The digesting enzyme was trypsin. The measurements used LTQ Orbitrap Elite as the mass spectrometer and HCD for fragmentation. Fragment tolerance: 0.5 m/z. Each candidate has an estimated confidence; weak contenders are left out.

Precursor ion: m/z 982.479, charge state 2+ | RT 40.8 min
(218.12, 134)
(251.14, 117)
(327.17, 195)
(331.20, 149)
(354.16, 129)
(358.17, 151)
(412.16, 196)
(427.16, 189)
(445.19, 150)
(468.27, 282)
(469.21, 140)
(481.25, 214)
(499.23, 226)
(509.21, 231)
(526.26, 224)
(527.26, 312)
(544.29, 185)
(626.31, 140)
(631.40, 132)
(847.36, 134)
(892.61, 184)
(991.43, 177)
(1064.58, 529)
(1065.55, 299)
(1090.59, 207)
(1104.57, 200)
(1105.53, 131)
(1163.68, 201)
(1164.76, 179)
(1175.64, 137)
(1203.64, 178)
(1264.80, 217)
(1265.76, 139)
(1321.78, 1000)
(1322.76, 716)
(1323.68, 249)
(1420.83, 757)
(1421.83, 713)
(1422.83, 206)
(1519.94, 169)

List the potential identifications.
GDANSVVGTVGDNFYHIAK, 99%

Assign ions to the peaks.
218.12 -> y2 +AK; 331.20 -> y3 +I; 468.27 -> y4 +H; 631.40 -> y5 +Y; 892.61 -> y7 +NF; 1064.58 -> y9 +GD; 1163.68 -> y10 +V; 1264.80 -> y11 +T; 1321.78 -> y12 +G; 1420.83 -> y13 +V; 1519.94 -> y14 +V; 358.17 -> b4; 445.19 -> b5 +S; 544.29 -> b6 +V; 427.16 -> b5-H2O; 526.26 -> b6-H2O; 527.26 -> b6-NH3; 626.31 -> b7-NH3; 1065.55 -> y9 M+1; 1164.76 -> y10 M+1; 1265.76 -> y11 M+1; 1322.76 -> y12 M+1; 1421.83 -> y13 M+1

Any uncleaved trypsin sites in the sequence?
The peptide contains none.

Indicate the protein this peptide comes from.
Extracellular solute-binding protein family 1 (Ccel_1133, B8HZZ0, Ruminiclostridium cellulolyticum), residues 330 to 348.

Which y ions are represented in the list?
y2, y3, y4, y5, y7, y9, y10, y11, y12, y13 and y14.